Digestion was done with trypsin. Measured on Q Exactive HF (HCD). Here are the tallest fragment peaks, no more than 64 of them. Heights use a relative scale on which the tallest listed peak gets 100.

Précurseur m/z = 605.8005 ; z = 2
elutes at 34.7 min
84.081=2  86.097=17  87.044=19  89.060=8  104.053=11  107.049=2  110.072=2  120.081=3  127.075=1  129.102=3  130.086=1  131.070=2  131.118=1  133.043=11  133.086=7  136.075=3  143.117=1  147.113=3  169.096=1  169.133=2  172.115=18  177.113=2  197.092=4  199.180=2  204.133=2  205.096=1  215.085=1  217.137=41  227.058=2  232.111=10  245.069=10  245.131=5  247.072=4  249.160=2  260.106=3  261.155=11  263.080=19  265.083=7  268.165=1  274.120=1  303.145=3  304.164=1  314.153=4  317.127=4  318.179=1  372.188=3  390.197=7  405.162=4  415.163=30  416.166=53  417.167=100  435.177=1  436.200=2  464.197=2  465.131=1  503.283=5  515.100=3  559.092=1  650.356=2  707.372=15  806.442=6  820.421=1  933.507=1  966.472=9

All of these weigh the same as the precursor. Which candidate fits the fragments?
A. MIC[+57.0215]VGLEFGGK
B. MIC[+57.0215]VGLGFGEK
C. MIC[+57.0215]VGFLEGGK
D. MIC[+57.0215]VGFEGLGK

C

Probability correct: 0.99
Identified fragments:
| m/z | ion |
|---|---|
| 84.08 | immonium K-17 |
| 86.10 | immonium L/I |
| 104.05 | immonium M |
| 120.08 | immonium F |
| 129.10 | y1-18 |
| 130.09 | y1-17 |
| 133.04 | immonium C(cam) |
| 147.11 | y1 |
| 204.13 | y2 |
| 217.14 | a2 |
| 245.13 | b2 |
| 261.16 | y3 |
| 304.16 | VGF internal |
| 317.13 | C[+57.0215]VG internal |
| 318.18 | GFL internal |
| 372.19 | y4-18 |
| 390.20 | y4 |
| 405.16 | b3 |
| 464.20 | C[+57.0215]VGF internal |
| 503.28 | y5 |
| 650.36 | y6 |
| 707.37 | y7 |
| 806.44 | y8 |
| 966.47 | y9 |